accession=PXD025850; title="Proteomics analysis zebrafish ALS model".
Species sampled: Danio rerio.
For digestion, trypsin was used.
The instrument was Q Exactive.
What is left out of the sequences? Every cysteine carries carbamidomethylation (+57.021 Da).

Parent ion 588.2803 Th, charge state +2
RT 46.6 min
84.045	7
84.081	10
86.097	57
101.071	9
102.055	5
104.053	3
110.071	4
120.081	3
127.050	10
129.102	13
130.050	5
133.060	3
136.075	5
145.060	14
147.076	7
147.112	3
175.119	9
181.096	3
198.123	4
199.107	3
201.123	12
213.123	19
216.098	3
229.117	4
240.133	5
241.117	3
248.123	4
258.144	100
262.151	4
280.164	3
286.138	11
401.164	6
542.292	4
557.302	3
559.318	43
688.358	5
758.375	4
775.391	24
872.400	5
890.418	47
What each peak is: 175.119 y1 +R | 557.302 y5 | 758.375 y7 +SN | 258.144 b3 +GTV | 240.133 b3-H2O | 286.138 int(IGD) | 86.097 L/I immonium
Top hit: GTVCSNPIGDR
Estimated probability: 0.40
Lower-ranked matches: another sequence or form (prob. 0.60)
Precursor neutral mass: 1174.546 Da